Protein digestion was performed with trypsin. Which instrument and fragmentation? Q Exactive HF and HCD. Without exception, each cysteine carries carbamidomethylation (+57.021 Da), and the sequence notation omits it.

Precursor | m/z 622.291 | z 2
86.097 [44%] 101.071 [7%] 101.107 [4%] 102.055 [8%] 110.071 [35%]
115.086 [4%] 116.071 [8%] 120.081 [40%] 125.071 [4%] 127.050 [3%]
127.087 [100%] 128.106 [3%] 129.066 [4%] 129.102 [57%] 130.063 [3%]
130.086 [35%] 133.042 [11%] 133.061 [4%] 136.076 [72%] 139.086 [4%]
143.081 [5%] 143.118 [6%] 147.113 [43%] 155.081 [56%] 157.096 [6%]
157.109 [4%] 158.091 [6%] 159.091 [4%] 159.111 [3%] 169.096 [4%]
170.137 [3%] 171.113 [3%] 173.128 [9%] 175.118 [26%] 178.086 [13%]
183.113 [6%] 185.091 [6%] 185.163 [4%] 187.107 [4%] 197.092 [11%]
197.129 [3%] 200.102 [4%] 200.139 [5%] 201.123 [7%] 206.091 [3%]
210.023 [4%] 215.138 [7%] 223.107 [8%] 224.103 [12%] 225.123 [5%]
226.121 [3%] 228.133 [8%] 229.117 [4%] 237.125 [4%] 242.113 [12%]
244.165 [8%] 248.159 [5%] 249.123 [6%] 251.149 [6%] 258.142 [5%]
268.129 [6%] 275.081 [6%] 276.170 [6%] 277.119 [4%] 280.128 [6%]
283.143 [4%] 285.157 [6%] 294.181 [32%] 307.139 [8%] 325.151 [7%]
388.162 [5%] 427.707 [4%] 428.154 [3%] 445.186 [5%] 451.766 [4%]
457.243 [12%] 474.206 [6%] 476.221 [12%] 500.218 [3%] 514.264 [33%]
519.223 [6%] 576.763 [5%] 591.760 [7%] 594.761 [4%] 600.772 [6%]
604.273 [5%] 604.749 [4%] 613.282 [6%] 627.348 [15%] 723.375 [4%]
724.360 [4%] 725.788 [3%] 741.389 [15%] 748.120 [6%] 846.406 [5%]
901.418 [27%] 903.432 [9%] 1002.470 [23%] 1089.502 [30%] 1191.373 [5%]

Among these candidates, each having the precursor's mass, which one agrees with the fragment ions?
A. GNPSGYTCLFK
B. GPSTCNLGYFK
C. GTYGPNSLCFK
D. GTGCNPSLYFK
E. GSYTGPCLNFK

Answer: B

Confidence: 99%
Fragment annotation:
| m/z | ion |
|---|---|
| 86.097 | Imm-L/I |
| 101.107 | Imm-K |
| 120.081 | Imm-F |
| 127.087 | a2 |
| 129.102 | y1-H2O |
| 130.086 | y1-NH3 |
| 133.042 | Imm-C(cam) |
| 136.076 | Imm-Y |
| 143.118 | internal LG-CO |
| 147.113 | y1 |
| 155.081 | b2 |
| 157.096 | internal PS-CO |
| 171.113 | internal LG |
| 185.091 | internal PS |
| 200.139 | internal NL-CO |
| 224.103 | b3-H2O |
| 228.133 | internal NL |
| 242.113 | b3 |
| 275.081 | internal CN |
| 276.170 | y2-H2O |
| 285.157 | internal NLG |
| 294.181 | y2 |
| 325.151 | b4-H2O |
| 388.162 | internal CNL |
| 445.186 | internal CNLG |
| 457.243 | y3 |
| 514.264 | y4 |
| 613.282 | precursor-H2O²⁺ |
| 627.348 | y5 |
| 724.360 | y6-NH3 |
| 741.389 | y6 |
| 901.418 | y7 |
| 1002.470 | y8 |
| 1089.502 | y9 |